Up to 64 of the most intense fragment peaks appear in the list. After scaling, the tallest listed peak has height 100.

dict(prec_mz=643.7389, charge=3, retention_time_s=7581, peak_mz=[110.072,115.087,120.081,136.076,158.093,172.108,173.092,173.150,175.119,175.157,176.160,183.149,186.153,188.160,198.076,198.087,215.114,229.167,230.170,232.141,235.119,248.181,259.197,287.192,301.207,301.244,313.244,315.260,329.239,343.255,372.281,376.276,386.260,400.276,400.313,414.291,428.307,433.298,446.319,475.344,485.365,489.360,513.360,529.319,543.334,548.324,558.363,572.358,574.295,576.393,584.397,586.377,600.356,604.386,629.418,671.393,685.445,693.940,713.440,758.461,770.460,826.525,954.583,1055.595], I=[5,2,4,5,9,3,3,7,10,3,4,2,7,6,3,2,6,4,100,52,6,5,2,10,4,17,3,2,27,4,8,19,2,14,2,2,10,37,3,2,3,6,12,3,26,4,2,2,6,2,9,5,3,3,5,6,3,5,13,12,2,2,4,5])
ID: [TMT6plex]-VVN[Deamidated]SLAK[TMT6plex]PIDGK[TMT6plex] (prob. 99%)
PTMs: a TMT 6/10/11-plex tag on the N-terminus, deamidation on N3, a TMT 6/10/11-plex tag on K7 and a TMT 6/10/11-plex tag on K12
Molecular formula: C79[13C]12H156N17[15N]3O24
Monoisotopic mass: 1928.1915 Da
Precursor error: +1.7 ppm
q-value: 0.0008
Protein's organism: Emiliania huxleyi
Observed mass: 1928.195 Da
Peak assignments:
- y1+, 376.276
- y2+, 433.298
- y3+, 548.324
- y5+, 758.461
- y6++, 558.363
- y9++, 693.940
- b1+, 329.239
- b2+, 428.307
- b3+, 543.334
- b7++, 586.377
- a1+, 301.244
- a2+, 400.313
- int SLAK[TMT6plex], 629.418
- cleaved tag, 230.170

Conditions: organism=Emiliania huxleyi. Digestion of the proteins employed trypsin. Run on Q Exactive HF, fragmented with HCD.